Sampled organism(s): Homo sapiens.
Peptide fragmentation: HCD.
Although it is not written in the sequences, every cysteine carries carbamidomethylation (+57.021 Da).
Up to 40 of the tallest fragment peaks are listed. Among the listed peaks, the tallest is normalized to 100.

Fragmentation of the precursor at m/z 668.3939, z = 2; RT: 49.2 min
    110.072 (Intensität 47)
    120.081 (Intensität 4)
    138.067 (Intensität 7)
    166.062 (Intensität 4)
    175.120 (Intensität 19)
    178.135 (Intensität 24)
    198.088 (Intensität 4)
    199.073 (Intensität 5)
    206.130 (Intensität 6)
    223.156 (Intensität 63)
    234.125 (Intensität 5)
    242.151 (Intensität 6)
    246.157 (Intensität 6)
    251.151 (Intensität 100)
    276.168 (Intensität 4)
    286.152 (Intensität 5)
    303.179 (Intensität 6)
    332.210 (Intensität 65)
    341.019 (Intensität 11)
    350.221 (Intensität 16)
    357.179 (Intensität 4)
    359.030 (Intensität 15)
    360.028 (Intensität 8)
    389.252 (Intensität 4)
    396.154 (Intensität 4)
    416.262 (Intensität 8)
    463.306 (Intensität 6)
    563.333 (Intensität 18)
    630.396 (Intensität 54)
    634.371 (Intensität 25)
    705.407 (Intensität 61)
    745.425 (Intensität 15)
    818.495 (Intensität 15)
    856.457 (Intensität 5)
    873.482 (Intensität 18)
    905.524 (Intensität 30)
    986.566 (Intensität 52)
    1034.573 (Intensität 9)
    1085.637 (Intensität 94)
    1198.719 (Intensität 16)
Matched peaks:
* 251.151 = b2
* 1085.637 = y9
* 332.210 = b3-H2O
* 223.156 = a2
* 630.396 = y5
* 986.566 = y8
* 110.072 = imm(H)
* 175.120 = y1
* 873.482 = y7
* 1198.719 = y10
* 350.221 = b3
* 745.425 = y6
* 242.151 = internal LQ
* 463.306 = b4
* 856.457 = y7-NH3
* 389.252 = y3
* 357.179 = internal LQD
* 276.168 = y2
Rank 1: HLVLQDLQLTR
Assignment confidence: 99%
Next best: n/a
Chemical formula: C59H102N18O17
Calculated monoisotopic mass: 1334.7670 Da
Precursor mass error: +4.6 ppm
Explained intensity: 68%
Bonds covered: 9 of 10
Measured neutral mass: 1334.773 Da